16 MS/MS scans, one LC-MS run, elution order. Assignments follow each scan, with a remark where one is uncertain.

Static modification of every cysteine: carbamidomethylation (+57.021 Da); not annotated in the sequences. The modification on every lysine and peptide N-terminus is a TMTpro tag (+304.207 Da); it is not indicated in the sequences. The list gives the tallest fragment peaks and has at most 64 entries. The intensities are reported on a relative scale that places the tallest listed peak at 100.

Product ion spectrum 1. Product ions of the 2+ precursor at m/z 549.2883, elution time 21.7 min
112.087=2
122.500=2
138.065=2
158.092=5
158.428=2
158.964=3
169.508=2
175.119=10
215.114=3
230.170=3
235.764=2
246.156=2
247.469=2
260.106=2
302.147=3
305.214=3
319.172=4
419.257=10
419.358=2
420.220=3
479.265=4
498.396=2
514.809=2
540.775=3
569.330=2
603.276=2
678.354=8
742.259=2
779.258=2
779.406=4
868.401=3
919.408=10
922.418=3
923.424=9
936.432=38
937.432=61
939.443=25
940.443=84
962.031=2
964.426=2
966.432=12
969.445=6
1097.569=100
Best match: NMQTSGR
Certainty: 90%
Modified residues: only the fixed ones; Matched intensity: 35%; Protein match: Microtubule-associated protein RP/EB family member 3 (Mapre3, Q5XIT1); Protein's organism: Rattus norvegicus
Fragment annotation: 1097.569 p | 175.119 y1 | 419.257 b1 | 678.354 b3 | 158.092 y1-NH3 | 319.172 y3 | 779.406 b4 | 420.220 y4 | 540.775 p-NH3^2+ | 305.214 cleaved tag | 302.147 y3-NH3 | 215.114 y2-NH3 | 112.087 immonium R-NH3

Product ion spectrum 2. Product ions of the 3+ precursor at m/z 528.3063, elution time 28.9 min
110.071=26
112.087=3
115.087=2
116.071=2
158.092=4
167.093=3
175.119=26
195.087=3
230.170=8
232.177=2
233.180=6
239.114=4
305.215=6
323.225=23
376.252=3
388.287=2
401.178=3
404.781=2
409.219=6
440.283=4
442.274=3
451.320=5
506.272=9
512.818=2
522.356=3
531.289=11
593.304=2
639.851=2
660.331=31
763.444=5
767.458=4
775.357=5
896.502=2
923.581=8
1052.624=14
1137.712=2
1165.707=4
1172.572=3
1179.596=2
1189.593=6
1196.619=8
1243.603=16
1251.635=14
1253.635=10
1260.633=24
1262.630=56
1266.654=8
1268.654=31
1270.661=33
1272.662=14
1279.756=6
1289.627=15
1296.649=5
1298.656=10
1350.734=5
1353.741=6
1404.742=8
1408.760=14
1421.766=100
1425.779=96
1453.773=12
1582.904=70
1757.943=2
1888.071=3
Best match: AKDELNER
Certainty: 90%
Modified residues: only the fixed ones; Matched intensity: 24%; Protein match: Retinaldehyde-binding protein 1 (Rlbp1, A6JC48); Protein's organism: Rattus norvegicus
Fragment annotation: 1582.904 p | 660.331 y5 | 175.119 y1 | 1052.624 b4 | 531.289 y4 | 923.581 b3 | 305.215 cleaved tag | 1279.756 b6 | 775.357 y6 | 1165.707 b5 | 158.092 y1-NH3 | 376.252 b1 | 401.178 y3-NH3 | 112.087 immonium R-NH3 | 404.781 b2^2+ | 1137.712 a5

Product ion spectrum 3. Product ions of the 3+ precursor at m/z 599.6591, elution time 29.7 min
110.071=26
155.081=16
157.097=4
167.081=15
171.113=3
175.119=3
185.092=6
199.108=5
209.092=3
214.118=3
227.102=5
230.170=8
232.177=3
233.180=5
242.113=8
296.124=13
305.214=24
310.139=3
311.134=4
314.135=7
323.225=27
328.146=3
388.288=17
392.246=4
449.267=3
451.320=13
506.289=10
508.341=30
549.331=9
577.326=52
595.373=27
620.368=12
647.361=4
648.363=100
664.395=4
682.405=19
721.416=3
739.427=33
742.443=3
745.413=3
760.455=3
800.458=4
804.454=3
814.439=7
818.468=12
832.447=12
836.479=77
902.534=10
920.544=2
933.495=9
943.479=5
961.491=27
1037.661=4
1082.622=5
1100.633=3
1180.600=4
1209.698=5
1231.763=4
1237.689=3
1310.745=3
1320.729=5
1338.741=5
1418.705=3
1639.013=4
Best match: SGGAAPSEPGSSGK
Certainty: 99%
Modified residues: only the fixed ones; Matched intensity: 76%
Fragment annotation: 648.363 b5 | 836.479 y6 | 577.326 b4 | 739.427 y5 | 508.341 y2 | 961.491 b8 | 595.373 y3 | 305.214 cleaved tag | 682.405 y4 | 155.081 internal PG | 167.081 internal PS-H2O | 296.124 internal PSE-H2O | 451.320 y1 | 818.468 y6-H2O | 620.368 a5 | 832.447 b7 | 506.289 b3 | 933.495 a8 | 549.331 a4 | 242.113 internal PGS | 314.135 internal PSE | 814.439 b7-H2O | 185.092 internal PS | 943.479 b8-H2O | 227.102 internal EP | 199.108 internal EP-CO | 664.395 y4-H2O | 392.246 b1 | 157.097 internal PS-CO | 804.454 a7 | 721.416 y5-H2O | 209.092 internal EP-H2O | 745.413 b6 | 449.267 b2

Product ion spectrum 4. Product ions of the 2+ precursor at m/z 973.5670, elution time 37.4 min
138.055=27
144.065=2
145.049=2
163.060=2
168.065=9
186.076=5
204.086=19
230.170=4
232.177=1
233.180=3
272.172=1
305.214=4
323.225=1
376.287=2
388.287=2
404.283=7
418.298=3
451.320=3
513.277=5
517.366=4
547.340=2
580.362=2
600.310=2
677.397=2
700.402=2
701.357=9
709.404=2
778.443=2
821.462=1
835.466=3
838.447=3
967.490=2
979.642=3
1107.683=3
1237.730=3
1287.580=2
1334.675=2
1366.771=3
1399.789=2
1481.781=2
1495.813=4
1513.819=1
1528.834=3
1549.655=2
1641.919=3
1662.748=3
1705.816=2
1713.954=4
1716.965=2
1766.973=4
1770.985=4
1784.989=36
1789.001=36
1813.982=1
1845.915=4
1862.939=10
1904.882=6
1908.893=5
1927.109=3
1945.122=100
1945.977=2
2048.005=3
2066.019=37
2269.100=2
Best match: IEKEEEEK
Certainty: 90%
Modified residues: only the fixed ones; Matched intensity: 9%; Protein match: Golgi resident protein GCP60 (Acbd3, Q7TNY6); Protein's organism: Rattus norvegicus
Fragment annotation: 305.214 cleaved tag | 1495.813 b7 | 451.320 y1 | 418.298 b1 | 1237.730 b5 | 1528.834 y7 | 1366.771 b6 | 838.447 y4 | 979.642 b3 | 580.362 y2 | 967.490 y5 | 1399.789 y6 | 700.402 y6^2+ | 547.340 b2 | 709.404 y3

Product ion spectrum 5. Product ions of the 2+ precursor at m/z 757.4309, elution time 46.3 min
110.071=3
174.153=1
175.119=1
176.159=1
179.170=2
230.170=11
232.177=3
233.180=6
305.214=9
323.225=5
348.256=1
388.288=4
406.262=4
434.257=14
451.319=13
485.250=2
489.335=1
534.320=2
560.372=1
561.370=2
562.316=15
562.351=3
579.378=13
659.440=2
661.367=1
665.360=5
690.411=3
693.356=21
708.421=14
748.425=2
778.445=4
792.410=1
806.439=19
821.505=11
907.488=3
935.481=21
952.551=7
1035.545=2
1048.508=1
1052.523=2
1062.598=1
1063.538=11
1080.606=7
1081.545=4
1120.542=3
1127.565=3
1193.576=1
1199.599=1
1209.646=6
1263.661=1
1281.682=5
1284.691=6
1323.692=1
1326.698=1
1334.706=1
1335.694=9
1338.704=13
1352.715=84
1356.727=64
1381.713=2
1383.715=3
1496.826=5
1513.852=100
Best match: EQMLEQK
Certainty: 99%
Modified residues: only the fixed ones; Matched intensity: 54%; Protein match: Sarcolemmal membrane-associated protein (Slmap, P0C219); Protein's organism: Rattus norvegicus
Fragment annotation: 1513.852 p | 935.481 b5 | 693.356 b3 | 806.439 b4 | 562.316 b2 | 434.257 b1 | 708.421 y3 | 451.319 y1 | 579.378 y2 | 821.505 y4 | 1063.538 b6 | 305.214 cleaved tag | 952.551 y5 | 1080.606 y6 | 665.360 a3 | 778.445 a4 | 406.262 a1 | 562.351 y2-NH3 | 690.411 y3-H2O | 907.488 a5 | 1035.545 a6 | 534.320 a2 | 748.425 p-H2O^2+ | 561.370 y2-H2O | 1062.598 y6-H2O

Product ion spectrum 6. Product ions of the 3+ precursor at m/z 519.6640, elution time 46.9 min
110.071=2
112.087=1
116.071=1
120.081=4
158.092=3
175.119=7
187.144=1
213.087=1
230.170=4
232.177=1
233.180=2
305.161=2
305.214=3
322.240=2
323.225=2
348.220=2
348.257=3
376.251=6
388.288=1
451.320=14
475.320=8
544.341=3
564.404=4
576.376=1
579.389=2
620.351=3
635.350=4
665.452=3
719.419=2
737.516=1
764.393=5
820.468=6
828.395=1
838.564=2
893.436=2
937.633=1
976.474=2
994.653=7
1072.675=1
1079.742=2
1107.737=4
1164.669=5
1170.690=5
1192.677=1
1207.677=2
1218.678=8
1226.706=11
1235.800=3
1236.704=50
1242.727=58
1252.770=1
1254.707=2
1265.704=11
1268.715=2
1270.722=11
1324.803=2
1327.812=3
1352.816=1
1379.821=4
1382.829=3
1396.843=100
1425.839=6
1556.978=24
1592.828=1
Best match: KTVGLQFR
Certainty: 90%
Modified residues: only the fixed ones; Matched intensity: 17%; Protein match: Unconventional myosin-Va (Myo5a, Q9QYF3); Protein's organism: Rattus norvegicus
Fragment annotation: 1556.978 p | 175.119 y1 | 994.653 b4 | 820.468 y7 | 1107.737 b5 | 120.081 immonium F | 305.214 cleaved tag | 620.351 y5 | 1235.800 b6 | 158.092 y1-NH3 | 1079.742 a5 | 719.419 y6 | 838.564 b2 | 305.161 y2-NH3 | 937.633 b3 | 737.516 b1 | 112.087 immonium R-NH3

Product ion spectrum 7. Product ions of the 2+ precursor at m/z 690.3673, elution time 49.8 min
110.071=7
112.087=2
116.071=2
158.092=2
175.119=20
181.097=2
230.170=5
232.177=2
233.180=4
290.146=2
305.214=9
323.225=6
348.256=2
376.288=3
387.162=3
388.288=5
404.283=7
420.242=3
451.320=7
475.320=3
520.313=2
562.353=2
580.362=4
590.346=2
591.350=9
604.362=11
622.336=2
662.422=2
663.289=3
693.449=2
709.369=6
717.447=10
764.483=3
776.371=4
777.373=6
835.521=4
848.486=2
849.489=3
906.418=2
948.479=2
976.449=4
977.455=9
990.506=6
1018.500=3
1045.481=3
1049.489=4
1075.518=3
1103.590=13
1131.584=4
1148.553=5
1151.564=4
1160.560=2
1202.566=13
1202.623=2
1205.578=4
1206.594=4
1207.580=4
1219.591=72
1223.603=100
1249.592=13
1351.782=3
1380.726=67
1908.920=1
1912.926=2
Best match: VAEIMQNDR
Certainty: 90%
Modified residues: only the fixed ones; Matched intensity: 16%; Protein match: Protein phosphatase 1L (Ppm1l, A6J5N2); Protein's organism: Rattus norvegicus
Fragment annotation: 175.119 y1 | 604.362 b3 | 717.447 b4 | 305.214 cleaved tag | 404.283 b1 | 976.449 y8 | 776.371 y6 | 376.288 a1 | 475.320 b2 | 663.289 y5 | 387.162 y3-NH3 | 158.092 y1-NH3 | 848.486 b5 | 112.087 immonium R-NH3 | 290.146 y2

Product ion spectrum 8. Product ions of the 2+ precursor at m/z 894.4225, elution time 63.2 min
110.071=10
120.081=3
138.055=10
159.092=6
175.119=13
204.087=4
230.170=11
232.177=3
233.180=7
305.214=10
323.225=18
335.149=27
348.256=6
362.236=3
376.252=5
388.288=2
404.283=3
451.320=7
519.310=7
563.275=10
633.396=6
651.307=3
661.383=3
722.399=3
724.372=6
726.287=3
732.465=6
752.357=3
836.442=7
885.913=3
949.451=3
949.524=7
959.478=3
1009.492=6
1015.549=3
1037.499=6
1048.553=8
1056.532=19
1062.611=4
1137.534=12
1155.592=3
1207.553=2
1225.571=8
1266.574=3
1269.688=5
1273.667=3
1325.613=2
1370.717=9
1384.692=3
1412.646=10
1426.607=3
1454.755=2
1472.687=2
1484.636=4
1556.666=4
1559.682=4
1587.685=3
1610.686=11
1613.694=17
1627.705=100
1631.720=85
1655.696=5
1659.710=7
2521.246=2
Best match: GCETSGLSEWMAR
Certainty: 99%
Modified residues: only the fixed ones; Matched intensity: 15%; Protein match: Na(+)/citrate cotransporter (Slc13a5, Q8CJ44); Protein's organism: Rattus norvegicus
Fragment annotation: 175.119 y1 | 1137.534 y10 | 563.275 y4 | 305.214 cleaved tag | 1225.571 b9 | 159.092 immonium W | 1009.492 b7 | 362.236 b1 | 885.913 p-NH3^2+ | 1426.607 y12 | 752.357 b4 | 651.307 b3 | 949.451 y8 | 1266.574 y11 | 1207.553 b9-H2O
Likely also present: ASSTANLIFEDCR (2+), giving 335.149 y2 | 722.399 b5 | 726.287 y5 | 836.442 b6 | 949.524 b7 | 1062.611 b8 | 1325.613 y11 | 1412.646 y12

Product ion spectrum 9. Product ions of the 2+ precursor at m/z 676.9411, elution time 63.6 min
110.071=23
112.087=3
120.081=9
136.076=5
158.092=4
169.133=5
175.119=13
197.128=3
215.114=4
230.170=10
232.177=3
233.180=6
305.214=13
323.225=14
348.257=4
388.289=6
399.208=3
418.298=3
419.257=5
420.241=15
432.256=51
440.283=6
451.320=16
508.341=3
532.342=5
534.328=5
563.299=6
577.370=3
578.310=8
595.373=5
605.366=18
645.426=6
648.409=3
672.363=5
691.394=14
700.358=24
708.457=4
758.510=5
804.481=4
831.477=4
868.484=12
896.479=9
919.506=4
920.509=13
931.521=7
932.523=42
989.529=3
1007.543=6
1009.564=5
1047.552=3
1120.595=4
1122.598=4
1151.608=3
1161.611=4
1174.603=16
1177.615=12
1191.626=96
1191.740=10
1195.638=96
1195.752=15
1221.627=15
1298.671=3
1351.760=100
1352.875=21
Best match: NLLLSGK
Certainty: 80%
Other possibilities: NLILSGK (prob. 10%)
The I/L forms fit the peaks equally well.
Fragment annotation for the leading candidate: 1352.875 p | 451.320 y1 | 305.214 cleaved tag | 645.426 b3 | 419.257 b1 | 758.510 b4 | 595.373 y3 | 532.342 b2 | 708.457 y4 | 508.341 y2

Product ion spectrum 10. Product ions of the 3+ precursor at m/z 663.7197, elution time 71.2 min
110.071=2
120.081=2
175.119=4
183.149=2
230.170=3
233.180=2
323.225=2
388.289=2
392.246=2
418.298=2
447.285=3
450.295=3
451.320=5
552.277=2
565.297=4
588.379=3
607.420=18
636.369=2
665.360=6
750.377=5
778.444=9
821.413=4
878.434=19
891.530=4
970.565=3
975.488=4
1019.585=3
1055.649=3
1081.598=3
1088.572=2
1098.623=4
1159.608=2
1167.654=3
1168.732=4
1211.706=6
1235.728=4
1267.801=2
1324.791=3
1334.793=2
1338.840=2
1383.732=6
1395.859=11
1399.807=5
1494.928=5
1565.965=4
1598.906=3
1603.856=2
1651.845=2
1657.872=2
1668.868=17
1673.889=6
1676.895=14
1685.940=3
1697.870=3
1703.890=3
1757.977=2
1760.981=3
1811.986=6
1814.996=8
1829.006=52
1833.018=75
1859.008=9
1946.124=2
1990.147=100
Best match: SCLLLQFTDKR
Certainty: 90%
Modified residues: only the fixed ones; Matched intensity: 14%
Fragment annotation: 607.420 y2 | 778.444 b4 | 1211.706 y7 | 665.360 b3 | 891.530 b5 | 1098.623 y6 | 175.119 y1 | 970.565 y5 | 1019.585 b6 | 1324.791 y8 | 1081.598 y6-NH3 | 552.277 b2 | 120.081 immonium F | 392.246 b1

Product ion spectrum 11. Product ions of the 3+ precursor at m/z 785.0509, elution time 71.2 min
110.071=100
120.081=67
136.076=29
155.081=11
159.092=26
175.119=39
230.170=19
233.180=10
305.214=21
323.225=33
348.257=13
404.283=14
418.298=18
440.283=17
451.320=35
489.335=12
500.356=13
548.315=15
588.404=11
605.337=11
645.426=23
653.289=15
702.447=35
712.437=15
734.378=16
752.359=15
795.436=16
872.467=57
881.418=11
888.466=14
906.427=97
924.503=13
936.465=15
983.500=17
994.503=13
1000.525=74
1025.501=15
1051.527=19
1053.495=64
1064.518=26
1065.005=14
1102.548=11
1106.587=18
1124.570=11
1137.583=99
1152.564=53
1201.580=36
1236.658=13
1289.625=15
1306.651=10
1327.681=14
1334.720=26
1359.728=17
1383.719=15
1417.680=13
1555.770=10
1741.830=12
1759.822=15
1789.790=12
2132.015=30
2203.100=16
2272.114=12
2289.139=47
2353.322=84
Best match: GWGEGDFVHQCM(ox)EVLLR
Certainty: 99%
Modified residues: oxidation on M12; Matched intensity: 57%; Protein match: RCG25289 (Epm2aip1, A6I3J2); Protein's organism: Rattus norvegicus
Fragment annotation: 110.071 immonium H | 1137.583 y9-CH4SO | 906.427 b6 | 1000.525 y8-CH4SO | 120.081 immonium F | 1053.495 b7 | 872.467 y7-CH4SO | 1152.564 b8 | 175.119 y1 | 1201.580 y9 | 1064.518 y8 | 159.092 immonium W | 305.214 cleaved tag | 734.378 b4 | 1289.625 b9 | 548.315 b2 | 1025.501 a7 | 712.437 y6-CH4SO | 1383.719 y11-CH4SO | 936.465 y7 | 500.356 y4 | 1236.658 y10-CH4SO | 1417.680 b10 | 1741.830 y15-CH4SO | 1789.790 b13-CH4SO | 1124.570 a8 | 605.337 b3 | 1555.770 y13-CH4SO

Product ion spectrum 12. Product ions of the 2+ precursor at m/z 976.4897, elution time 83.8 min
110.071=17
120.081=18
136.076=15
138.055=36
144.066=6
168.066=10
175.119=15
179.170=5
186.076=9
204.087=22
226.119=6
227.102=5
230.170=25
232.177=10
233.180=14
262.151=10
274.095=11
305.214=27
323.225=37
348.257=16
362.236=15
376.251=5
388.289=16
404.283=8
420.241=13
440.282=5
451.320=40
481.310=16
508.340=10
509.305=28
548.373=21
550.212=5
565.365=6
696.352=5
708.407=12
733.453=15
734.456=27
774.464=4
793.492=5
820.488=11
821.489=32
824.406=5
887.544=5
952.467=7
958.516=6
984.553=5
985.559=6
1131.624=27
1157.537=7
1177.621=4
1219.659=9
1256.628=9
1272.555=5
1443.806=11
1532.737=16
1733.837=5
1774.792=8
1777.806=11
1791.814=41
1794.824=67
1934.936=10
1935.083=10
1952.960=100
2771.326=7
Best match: DFEQQLSFYVESR
Certainty: 90%
Modified residues: only the fixed ones; Matched intensity: 14%
Fragment annotation: 305.214 cleaved tag | 120.081 immonium F | 1532.737 y12 | 175.119 y1 | 136.076 immonium Y | 420.241 b1 | 262.151 y2 | 1256.628 y10 | 952.467 b5 | 824.406 b4 | 696.352 b3

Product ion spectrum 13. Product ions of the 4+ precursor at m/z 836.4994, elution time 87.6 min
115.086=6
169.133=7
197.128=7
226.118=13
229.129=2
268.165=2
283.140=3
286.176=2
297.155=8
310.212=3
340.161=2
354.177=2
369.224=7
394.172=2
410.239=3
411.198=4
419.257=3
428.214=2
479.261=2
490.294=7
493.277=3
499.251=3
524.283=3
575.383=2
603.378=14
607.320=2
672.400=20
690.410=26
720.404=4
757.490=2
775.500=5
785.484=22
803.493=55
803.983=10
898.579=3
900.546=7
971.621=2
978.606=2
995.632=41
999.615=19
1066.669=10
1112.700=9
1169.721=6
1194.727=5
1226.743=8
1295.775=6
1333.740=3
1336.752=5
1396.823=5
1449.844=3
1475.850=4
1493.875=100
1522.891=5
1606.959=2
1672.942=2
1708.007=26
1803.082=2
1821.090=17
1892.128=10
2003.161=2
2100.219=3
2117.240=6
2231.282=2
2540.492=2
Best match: NAISLPVIGGPQALTLPTTQAPPKPPR
Certainty: 99%
Modified residues: only the fixed ones; Matched intensity: 92%; Protein match: Cdc42 effector protein 2 (Cdc42ep2, Q5PQP4); Protein's organism: Rattus norvegicus
Fragment annotation: 1493.875 y11 | 803.493 b5 | 995.632 y6 | 1708.007 y13 | 690.410 b4 | 785.484 b5-H2O | 672.400 b4-H2O | 999.615 b7 | 1821.090 y14 | 603.378 b3 | 226.118 internal PQ | 1066.669 y7 | 1892.128 y15 | 803.983 y12^2+ | 1112.700 b8 | 297.155 internal PQA | 1226.743 b10 | 169.133 internal PV-CO | 369.224 y3 | 490.294 b2 | 900.546 b6 | 197.128 internal PV | 1169.721 b9 | 1295.775 y9 | 2117.240 y17 | 1522.891 b13 | 775.500 a5 | 1194.727 y8 | 1396.823 y10 | 499.251 internal PTTQA | 898.579 y5 | 283.140 internal GPQ | 419.257 b1 | 310.212 internal LPV | 410.239 internal PQAL | 2100.219 y17-NH3 | 354.177 internal GPQA | 971.621 a7 | 1606.959 y12 | 340.161 internal GGPQ | 978.606 y6-NH3 | 428.214 internal PTTQ | 2231.282 y19 | 575.383 a3 | 286.176 internal ALT | 1803.082 y14-H2O | 268.165 internal ALT-H2O | 2003.161 y16-NH3 | 2540.492 y22

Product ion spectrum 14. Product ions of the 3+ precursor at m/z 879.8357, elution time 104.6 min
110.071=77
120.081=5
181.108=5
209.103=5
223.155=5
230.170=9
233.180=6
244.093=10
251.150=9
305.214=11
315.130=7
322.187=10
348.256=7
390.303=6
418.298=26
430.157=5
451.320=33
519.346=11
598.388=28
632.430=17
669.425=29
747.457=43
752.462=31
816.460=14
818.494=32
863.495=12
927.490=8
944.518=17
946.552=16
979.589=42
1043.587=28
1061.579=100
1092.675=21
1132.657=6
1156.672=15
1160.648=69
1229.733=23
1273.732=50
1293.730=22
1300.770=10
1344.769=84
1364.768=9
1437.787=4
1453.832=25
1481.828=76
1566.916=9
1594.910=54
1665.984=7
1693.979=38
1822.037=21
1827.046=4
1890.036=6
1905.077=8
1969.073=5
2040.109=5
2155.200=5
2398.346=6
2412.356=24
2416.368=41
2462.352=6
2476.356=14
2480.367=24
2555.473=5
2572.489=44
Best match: ITLDAQDVLAHLVQM(ox)AFK
Certainty: 99%
Modified residues: oxidation on M15; Matched intensity: 85%
Fragment annotation: 1061.579 b7 | 1344.769 b10 | 110.071 immonium H | 1481.828 b11 | 1160.648 b8 | 1594.910 b12 | 1273.732 b9 | 747.457 b4 | 979.589 y6-CH4SO | 1693.979 b13 | 451.320 y1 | 818.494 b5 | 752.462 y4-CH4SO | 669.425 y3 | 1043.587 y6 | 598.388 y2 | 418.298 b1 | 1453.832 a11 | 1229.733 y8-CH4SO | 1293.730 y8 | 1822.037 b14 | 1092.675 y7-CH4SO | 632.430 b3 | 944.518 y5 | 946.552 b6 | 1156.672 y7 | 816.460 y4 | 519.346 b2 | 305.214 cleaved tag | 1300.770 y9-CH4SO | 322.187 internal LAH | 244.093 internal QD | 251.150 internal HL | 1364.768 y9 | 1566.916 a12 | 927.490 y5-NH3 | 1905.077 b15-CH4SO | 1665.984 a13 | 315.130 internal DAQ | 390.303 a1 | 1132.657 a8 | 120.081 immonium F | 223.155 internal HL-CO | 209.103 internal AH | 181.108 internal AH-CO | 2040.109 b16 | 1969.073 b15 | 430.157 internal DAQD | 1827.046 y14-CH4SO

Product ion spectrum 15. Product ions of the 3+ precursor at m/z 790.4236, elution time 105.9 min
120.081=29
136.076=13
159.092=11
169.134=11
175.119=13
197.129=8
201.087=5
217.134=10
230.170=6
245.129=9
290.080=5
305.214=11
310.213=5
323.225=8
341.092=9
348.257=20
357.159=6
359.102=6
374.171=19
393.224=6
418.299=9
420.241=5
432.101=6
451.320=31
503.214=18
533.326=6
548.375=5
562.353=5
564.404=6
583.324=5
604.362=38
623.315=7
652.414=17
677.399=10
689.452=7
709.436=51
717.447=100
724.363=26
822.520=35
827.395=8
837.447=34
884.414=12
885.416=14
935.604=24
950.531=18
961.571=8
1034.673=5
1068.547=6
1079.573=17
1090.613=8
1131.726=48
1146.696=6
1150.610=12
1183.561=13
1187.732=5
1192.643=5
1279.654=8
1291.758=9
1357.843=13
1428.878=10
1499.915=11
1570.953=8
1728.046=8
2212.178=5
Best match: DLALPFEEAEILTTEAFR
Certainty: 99%
Modified residues: only the fixed ones; Matched intensity: 43%; Protein match: RNA polymerase II-associated protein 1 (Rpap1, Q3T1I9); Protein's organism: Rattus norvegicus
Fragment annotation: 717.447 b4 | 604.362 b3 | 837.447 y7 | 120.081 immonium F | 724.363 y6 | 374.171 internal PFE | 503.214 internal PFEE | 950.531 y8 | 1079.573 y9 | 175.119 y1 | 1150.610 y10 | 305.214 cleaved tag | 961.571 b6 | 1090.613 b7 | 1279.654 y11 | 623.315 y5 | 689.452 a4 | 533.326 b2 | 393.224 y3 | 420.241 b1

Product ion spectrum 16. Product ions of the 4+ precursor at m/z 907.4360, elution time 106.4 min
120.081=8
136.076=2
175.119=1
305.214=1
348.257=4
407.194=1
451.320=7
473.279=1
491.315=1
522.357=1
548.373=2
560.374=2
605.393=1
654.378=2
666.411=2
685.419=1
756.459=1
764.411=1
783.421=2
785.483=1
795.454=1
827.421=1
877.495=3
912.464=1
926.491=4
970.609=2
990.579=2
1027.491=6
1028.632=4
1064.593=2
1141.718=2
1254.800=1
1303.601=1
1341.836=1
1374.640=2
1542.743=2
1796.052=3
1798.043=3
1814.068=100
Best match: SVYEEDFEAPFLEMSAEFFQMESQK
Certainty: 90%
Modified residues: only the fixed ones; Matched intensity: 22%; Protein match: Cullin-3 (Cul3, B5DF89); Protein's organism: Rattus norvegicus
Fragment annotation: 120.081 immonium F | 451.320 y1 | 1027.491 b6 | 926.491 y5 | 666.411 y3 | 1374.640 b9 | 783.421 b4 | 136.076 immonium Y | 654.378 b3 | 1303.601 b8 | 305.214 cleaved tag | 491.315 b2 | 795.454 y4 | 912.464 b5

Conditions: The sample is from Rattus norvegicus. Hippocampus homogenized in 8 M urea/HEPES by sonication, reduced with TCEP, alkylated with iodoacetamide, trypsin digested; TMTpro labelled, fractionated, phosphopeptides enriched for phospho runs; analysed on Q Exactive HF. Recorded for this sample: material: hippocampus; time: aged (70 weeks old at start); tmt mix: ethanol gavage and water gavage rats; fraction: 21. Protease used: trypsin. The spectra were recorded on Q Exactive HF.